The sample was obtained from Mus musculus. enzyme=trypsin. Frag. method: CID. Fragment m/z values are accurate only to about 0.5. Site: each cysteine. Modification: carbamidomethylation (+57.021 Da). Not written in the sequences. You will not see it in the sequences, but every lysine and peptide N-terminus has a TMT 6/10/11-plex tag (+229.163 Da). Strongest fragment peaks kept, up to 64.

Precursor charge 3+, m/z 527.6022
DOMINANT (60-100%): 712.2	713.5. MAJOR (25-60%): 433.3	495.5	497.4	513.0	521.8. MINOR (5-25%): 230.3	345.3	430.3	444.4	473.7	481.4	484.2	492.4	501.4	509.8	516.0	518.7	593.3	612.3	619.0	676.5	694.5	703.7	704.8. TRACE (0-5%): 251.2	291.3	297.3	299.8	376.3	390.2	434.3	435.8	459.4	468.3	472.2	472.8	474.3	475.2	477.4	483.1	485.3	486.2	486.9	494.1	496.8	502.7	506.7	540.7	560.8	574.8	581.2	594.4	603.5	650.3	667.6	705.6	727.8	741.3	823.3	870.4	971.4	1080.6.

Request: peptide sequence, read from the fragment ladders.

The precursor has m/z 527.6022 and charge 3+, which gives a neutral mass of 1579.785 Da.

With water plus a proton (19.018) as the starting point, the y ladder from the C-terminus reads:
y1 376.3: +357.3 = K(+229.16)
y2 433.3: +57.0 = G
y3 593.3: +160.0 = C(+57.02)
y4 694.5: +101.2 = T
y? 1080.6: +386.1 = an open gap
Beyond the last y ion, up to the whole peptide (MH+): 500.2 = tentatively D + R, after taking off the terminal +229.16, order unknown

b-ion ladder, read starting at the N-terminus, from a single proton (1.007):
b1 345.3: +344.3 = D with the terminal +229.16
b2 501.4: +156.1 = R

So far the sequence reads DR[gap 386.1]TCGK, with masses in place of the unread parts.

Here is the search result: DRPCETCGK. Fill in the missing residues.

- PC[Carbamidomethyl]E: calculated 386.126, observed 386.1
The peptide's calculated mass is 1579.785 Da.

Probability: 99%
Fragment ions: 521.8 precursor-H2O+++; 433.3 y2; 694.5 y4; 593.3 y3; 492.4 y6++; 444.4 b5++; 619.0 y8++; 676.5 y4-H2O; 501.4 b2; 345.3 b1; 376.3 y1; 574.8 b7++; 540.7 y7++; 603.5 b8++; 1080.6 y7; 594.4 y3 M+1; 434.3 y2 M+1